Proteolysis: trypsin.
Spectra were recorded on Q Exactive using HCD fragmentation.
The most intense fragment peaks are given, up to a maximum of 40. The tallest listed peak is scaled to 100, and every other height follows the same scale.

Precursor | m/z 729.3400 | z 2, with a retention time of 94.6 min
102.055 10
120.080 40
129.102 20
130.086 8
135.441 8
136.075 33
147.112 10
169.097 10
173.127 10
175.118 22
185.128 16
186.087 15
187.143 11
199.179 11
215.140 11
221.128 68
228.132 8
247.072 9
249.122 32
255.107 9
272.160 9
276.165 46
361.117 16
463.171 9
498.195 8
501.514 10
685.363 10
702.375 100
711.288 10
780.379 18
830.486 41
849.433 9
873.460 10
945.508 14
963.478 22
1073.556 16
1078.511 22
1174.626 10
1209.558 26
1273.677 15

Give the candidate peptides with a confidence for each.
TFMDNFPITDTR [secure, 99%]

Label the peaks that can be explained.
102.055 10 ?
120.080 40 imm. F
129.102 20 ?
130.086 8 ?
135.441 8 ?
136.075 33 ?
147.112 10 ?
169.097 10 ?
173.127 10 ?
175.118 22 y1
185.128 16 ?
186.087 15 ?
187.143 11 internal IT-CO
199.179 11 ?
215.140 11 internal IT
221.128 68 a2
228.132 8 ?
247.072 9 internal MD
249.122 32 b2
255.107 9 ?
272.160 9 ?
276.165 46 y2
361.117 16 internal MDN
463.171 9 ?
498.195 8 ?
501.514 10 ?
685.363 10 ?
702.375 100 y6
711.288 10 ?
780.379 18 ?
830.486 41 ?
849.433 9 y7
873.460 10 ?
945.508 14 ?
963.478 22 y8
1073.556 16 ?
1078.511 22 y9
1174.626 10 ?
1209.558 26 y10
1273.677 15 ?

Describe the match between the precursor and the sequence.
The theoretical value, m/z 729.3401, yields a relative error of -0.1 ppm.

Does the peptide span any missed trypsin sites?
No, none.